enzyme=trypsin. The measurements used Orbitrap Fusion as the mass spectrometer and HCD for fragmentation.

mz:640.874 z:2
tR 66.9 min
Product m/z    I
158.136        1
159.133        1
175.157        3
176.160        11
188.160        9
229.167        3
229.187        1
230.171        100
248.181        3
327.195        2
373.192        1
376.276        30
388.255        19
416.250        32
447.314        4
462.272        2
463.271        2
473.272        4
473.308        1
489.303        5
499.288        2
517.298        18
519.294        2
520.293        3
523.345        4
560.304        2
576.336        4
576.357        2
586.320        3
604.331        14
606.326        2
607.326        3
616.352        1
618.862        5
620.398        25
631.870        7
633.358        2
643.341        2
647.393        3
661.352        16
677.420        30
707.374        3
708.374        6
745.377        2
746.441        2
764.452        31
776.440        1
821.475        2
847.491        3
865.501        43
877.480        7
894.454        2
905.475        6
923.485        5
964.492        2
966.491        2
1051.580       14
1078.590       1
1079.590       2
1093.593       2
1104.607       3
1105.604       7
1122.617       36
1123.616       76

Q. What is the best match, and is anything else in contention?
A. (+229.16)-WTSGPFK(+229.16) (prob. 0.99)

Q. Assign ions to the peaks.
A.
- tag ion, 230.171
- y6, 865.501
- b1, 416.250
- y5, 764.452
- y4, 677.420
- y1, 376.276
- y3, 620.398
- a1, 388.255
- b2, 517.298
- b4, 661.352
- b3, 604.331
- precursor-H2O++, 631.870
- a6, 877.480
- b6, 905.475
- a2, 489.303
- a3, 576.336
- y2, 523.345
- y6-H2O, 847.491
- b3-H2O, 586.320
- b4-H2O, 643.341
- a4, 633.358
- y5-H2O, 746.441
- b2-H2O, 499.288

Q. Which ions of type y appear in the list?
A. y1, y2, y3, y4, y5 and y6.

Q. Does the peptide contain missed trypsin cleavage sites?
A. There are none.